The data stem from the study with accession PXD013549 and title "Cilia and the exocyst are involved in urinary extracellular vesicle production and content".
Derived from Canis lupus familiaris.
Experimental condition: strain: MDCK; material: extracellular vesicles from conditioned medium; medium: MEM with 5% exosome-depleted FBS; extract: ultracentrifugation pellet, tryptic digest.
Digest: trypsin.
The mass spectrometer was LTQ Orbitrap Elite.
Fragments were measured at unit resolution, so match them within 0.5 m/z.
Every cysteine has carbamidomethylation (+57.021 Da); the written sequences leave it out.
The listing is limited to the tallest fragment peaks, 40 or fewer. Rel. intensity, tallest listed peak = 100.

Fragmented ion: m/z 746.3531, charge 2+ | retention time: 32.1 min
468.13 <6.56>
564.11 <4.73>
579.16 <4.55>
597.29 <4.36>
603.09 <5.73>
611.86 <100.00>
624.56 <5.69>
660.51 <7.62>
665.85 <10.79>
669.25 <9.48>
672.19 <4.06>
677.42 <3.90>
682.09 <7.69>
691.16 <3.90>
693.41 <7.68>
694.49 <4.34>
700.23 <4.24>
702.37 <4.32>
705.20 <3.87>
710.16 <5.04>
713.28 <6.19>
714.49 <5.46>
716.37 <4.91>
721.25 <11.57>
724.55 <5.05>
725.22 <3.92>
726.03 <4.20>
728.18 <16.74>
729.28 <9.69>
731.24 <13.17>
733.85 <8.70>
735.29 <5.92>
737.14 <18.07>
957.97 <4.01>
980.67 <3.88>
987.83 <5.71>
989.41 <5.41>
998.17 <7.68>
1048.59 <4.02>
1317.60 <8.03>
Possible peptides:
* PGDAGPEDREVGHR, probability 0.90
PTMs: none
Molecular formula: C60H94N22O23
Calculated monoisotopic mass: 1490.6862 Da
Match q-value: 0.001
Assigned peaks: 468.13: y(4), 597.29: y(5), 611.86: y(11) 2+, 669.25: y(12) 2+, 721.25: b(8)-H2O, 737.14: p-H2O 2+, 1317.60: b(13)